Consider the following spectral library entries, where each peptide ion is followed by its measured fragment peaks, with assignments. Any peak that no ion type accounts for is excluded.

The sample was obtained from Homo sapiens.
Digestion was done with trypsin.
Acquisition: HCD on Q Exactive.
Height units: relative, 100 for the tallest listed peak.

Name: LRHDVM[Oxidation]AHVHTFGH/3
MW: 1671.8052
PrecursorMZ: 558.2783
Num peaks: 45
110.072 100 immonium H
120.081 4 immonium F
156.077 80 y1+
195.087 8 y2-H2O+
209.139 5 internal HV-CO
213.099 36 y2+
237.133 7 internal HV
239.114 6 internal HT
253.166 10 b2-NH3+
261.644 5 b4++
270.190 7 b2+
299.640 9 y5++
311.177 8 b5++
360.166 16 y3+
384.694 12 b6++
417.706 6 y7++
420.213 4 b7++
443.202 11 y4-H2O+
461.213 15 y4+
468.548 4 y12+++
488.742 23 b8++
522.278 25 b4+
536.944 62 precursor-CH4SO+++
552.270 10 precursor-H2O+++
580.260 7 y5-H2O+
598.275 30 y5+
606.808 10 b10++
621.343 7 b5+
648.321 10 b11-H2O++
657.327 4 b11++
679.326 3 y6-H2O+
697.342 14 y6+
721.858 4 b12-H2O++
750.370 5 b6-H2O+
759.378 18 b13++
768.382 6 b6+
811.425 5 a7+
834.401 4 y7+
839.423 12 b7+
905.446 3 y8+
912.477 7 b8-CH4SO+
976.479 7 b8+
1047.558 5 a9+
1057.523 3 b9-H2O+
1075.538 11 b9+
Certainty: secure, 99%

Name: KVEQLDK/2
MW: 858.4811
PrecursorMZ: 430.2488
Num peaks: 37
129.102 100 y1-H2O+
130.087 28 y1-NH3+
147.113 37 y1+
200.176 2 a2+
201.123 3 internal VE-CO
210.160 4 b2-H2O+
211.144 8 b2-NH3+
214.155 2 internal QL-CO
228.170 5 b2+
229.118 5 internal VE
240.099 8 internal EQ-H2O
242.149 3 internal QL
244.129 5 y2-H2O+
245.113 3 y2-NH3+
258.108 9 internal EQ
262.140 28 y2+
339.204 3 b3-H2O+
340.188 3 b3-NH3+
353.182 5 internal EQL-H2O
357.216 5 b3+
371.193 4 internal EQL
375.223 18 y3+
421.245 3 precursor-H2O++
421.735 68 precursor-NH3++
467.262 2 b4-H2O+
470.260 2 internal VEQL
485.272 10 b4+
503.282 12 y4+
570.363 3 a5+
581.330 3 b5-NH3+
598.357 4 b5+
614.315 18 y5-H2O+
632.325 62 y5+
695.372 3 b6-H2O+
696.355 9 b6-NH3+
713.382 19 b6+
731.394 80 y6+
Certainty: secure, 99%

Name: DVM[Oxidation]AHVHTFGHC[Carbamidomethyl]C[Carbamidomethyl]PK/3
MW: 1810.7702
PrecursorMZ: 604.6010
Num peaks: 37
110.072 25 immonium H
120.081 7 immonium F
129.102 9 y1-H2O+
187.108 100 a2+
209.104 9 internal AH
215.103 25 b2+
226.156 10 y2-H2O+
237.135 12 internal HV
244.166 31 y2+
308.173 7 internal AHV
351.149 5 y5++
362.135 9 b3+
379.661 8 y6++
403.683 5 b7++
404.196 11 y3+
453.195 5 y7++
503.712 6 y8++
533.236 5 y13+++
564.227 11 y4+
570.237 5 b5+
572.245 8 y9++
583.265 7 precursor-CH4SO+++
583.600 11 precursor-CH4SO+++ M+1
669.302 6 b6+
690.310 13 y11++
701.289 11 y5+
725.828 18 y12++
758.306 24 y6+
767.340 19 y13-CH4SO++
767.843 21 y13-CH4SO++ M+1
790.337 8 y13-H2O++
790.827 5 y13-NH3++
799.348 14 y13++
799.849 15 y13++ M+1
905.375 14 y7+
1006.423 13 y8+
1143.480 15 y9+
Certainty: secure, 99%